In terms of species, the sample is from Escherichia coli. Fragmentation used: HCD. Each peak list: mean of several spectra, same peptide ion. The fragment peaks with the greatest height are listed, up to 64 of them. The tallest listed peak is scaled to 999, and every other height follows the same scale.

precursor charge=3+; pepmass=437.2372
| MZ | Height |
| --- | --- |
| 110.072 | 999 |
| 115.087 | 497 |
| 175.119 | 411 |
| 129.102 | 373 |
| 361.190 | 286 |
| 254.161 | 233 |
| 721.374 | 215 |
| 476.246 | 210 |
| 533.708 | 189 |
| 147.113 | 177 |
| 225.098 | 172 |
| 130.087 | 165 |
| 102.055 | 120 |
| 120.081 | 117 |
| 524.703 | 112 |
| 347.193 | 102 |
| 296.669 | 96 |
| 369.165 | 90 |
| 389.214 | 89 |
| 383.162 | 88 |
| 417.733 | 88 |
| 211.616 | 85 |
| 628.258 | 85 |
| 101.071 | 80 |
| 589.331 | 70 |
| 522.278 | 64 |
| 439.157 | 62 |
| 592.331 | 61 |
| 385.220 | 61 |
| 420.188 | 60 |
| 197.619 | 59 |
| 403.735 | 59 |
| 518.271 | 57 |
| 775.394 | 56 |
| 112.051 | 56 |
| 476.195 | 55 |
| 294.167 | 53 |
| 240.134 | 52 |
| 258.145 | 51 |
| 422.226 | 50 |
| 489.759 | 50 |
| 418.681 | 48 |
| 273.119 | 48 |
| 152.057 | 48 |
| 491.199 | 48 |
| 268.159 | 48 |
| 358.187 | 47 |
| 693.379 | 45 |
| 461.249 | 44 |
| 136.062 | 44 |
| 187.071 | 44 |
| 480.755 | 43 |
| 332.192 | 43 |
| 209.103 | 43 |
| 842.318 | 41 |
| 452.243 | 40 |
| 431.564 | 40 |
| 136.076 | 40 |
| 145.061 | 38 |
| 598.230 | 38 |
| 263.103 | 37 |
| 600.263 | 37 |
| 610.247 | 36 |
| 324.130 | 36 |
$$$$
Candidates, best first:
1. HRQIGELSGGQK (99%)
Molecular formula: C54H92N20O18
Assigned peaks:
101.07 Q immonium
102.06 E immonium
110.07 H immonium
129.10 y1-H2O+
130.09 y1-NH3+
145.06 int. SG
147.11 y1+
187.07 int. GE
211.62 b3++
258.15 y2-NH3+
268.16 b4++
294.17 b2+
296.67 b5++
332.19 y3+
361.19 b6++
389.21 y4+
417.73 b7++
422.23 b3+
431.56 precursor-NH3+++
452.24 b8-H2O++
461.25 b8++
476.25 y5+
480.76 b9-H2O++
489.76 b9++
518.27 b10++
589.33 y6+
592.33 b5+
693.38 a6+
721.37 b6+
775.39 y8+